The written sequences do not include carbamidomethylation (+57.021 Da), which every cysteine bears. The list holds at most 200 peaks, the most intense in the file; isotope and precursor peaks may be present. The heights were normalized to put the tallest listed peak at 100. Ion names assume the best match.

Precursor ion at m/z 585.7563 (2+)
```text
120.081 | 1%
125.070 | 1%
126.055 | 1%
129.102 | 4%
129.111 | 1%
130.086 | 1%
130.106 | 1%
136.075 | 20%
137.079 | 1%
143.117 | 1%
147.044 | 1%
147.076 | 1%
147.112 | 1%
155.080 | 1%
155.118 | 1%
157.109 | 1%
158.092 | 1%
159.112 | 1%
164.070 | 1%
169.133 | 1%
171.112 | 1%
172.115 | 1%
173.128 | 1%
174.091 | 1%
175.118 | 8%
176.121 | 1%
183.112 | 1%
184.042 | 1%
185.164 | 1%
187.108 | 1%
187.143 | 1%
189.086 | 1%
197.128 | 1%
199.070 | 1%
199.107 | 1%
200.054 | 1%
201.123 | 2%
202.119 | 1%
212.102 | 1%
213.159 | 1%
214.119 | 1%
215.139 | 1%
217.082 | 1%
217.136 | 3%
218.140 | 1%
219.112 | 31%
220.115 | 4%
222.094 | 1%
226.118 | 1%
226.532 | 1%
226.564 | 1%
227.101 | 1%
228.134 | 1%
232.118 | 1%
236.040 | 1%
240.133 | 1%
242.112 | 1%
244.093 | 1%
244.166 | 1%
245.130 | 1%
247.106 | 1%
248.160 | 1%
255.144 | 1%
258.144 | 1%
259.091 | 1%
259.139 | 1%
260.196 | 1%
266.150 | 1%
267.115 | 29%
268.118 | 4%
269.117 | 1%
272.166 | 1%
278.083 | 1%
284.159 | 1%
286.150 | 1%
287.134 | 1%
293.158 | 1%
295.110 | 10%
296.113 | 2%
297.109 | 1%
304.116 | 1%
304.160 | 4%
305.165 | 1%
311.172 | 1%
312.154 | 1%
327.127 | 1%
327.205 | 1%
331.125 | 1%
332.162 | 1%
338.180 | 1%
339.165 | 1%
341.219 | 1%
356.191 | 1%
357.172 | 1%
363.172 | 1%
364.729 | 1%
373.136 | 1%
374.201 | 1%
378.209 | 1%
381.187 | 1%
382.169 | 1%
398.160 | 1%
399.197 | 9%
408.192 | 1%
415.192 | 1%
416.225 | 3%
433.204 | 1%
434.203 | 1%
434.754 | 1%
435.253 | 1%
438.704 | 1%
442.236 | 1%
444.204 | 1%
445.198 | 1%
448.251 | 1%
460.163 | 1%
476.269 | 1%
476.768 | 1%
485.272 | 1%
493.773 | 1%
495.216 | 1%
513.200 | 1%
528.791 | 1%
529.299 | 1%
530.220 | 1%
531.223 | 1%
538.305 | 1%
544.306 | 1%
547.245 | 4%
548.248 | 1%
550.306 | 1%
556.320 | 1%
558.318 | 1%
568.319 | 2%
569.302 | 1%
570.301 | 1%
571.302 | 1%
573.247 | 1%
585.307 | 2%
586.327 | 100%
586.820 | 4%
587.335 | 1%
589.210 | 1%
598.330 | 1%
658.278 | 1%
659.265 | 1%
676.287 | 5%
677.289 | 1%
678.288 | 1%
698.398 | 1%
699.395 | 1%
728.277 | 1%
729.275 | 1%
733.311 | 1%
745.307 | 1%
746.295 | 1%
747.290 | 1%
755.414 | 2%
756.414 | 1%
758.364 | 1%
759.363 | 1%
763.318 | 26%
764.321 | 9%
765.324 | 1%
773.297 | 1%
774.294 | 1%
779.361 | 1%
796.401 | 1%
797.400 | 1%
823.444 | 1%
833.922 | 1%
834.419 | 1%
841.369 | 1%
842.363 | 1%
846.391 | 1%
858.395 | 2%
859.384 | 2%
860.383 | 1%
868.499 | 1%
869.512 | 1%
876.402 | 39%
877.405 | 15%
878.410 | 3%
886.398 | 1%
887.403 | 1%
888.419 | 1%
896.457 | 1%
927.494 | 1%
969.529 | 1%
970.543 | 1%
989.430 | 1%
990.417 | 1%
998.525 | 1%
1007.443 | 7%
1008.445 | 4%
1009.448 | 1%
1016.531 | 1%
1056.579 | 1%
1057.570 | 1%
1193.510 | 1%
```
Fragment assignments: 175.118: y1, 304.160: y2, 433.204: y3, 547.245: y4, 676.287: y5, 763.318: y6, 876.402: y7, 438.704: y7++, 1007.443: y8, 295.110: b2, 408.192: b3, 157.109: y1-H2O, 158.092: y1-NH3, 286.150: y2-H2O, 287.134: y2-NH3, 415.192: y3-H2O, 530.220: y4-NH3, 658.278: y5-H2O, 659.265: y5-NH3, 745.307: y6-H2O, 746.295: y6-NH3, 858.395: y7-H2O, 859.384: y7-NH3, 989.430: y8-H2O, 990.417: y8-NH3, 267.115: a2, 173.128: internal LS-CO, 183.112: internal LS-H2O, 189.086: internal SE-CO, 199.070: internal SE-H2O, 201.123: internal LS, 217.082: internal SE, 217.136: internal ML-CO, 244.093: internal EN, 245.130: internal ML, 259.091: internal EE, 331.125: internal SEN, 332.162: internal MLS, 373.136: internal ENE, 444.204: internal LSEN, 460.163: internal SENE, 129.111: imm(R), 136.075: imm(Y), 137.079: imm(Y) iso1, 176.121: y1 iso1, 218.140: internal ML-CO iso1, 268.118: a2 iso1, 296.113: b2 iso1, 305.165: y2 iso1, 434.203: y3 iso1, 531.223: y4-NH3 iso1, 548.248: y4 iso1, 677.289: y5 iso1, 678.288: y5 iso2, 764.321: y6 iso1, 765.324: y6 iso2, 860.383: y7-NH3 iso1, 877.405: y7 iso1, 878.410: y7 iso2, 1008.445: y8 iso1, 1009.448: y8 iso2
Top candidate: YMLSENEER
Confidence: very high, 99%
Runners-up: none
Mods: none
Elemental formula: C48H75N13O19S
Monoisotopic mass: 1169.5023 Da
Backbone bonds with an ion: 8 of 8
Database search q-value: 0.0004
Source protein: Oligoendopeptidase, pepF/M3 family (Ferpe_1906, H9UEL2)
Protein positions: 140-148
Stretches of unproven order: none

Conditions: The origin of the sample is Fervidobacterium pennivorans DSM 9078. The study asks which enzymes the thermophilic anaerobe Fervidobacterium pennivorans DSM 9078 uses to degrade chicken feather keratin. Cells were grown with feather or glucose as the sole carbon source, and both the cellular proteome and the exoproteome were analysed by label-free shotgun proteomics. Experimental condition: strain: DSM 9078; genome: CP003260. For digestion, trypsin was used. Measured on Orbitrap Exploris 480.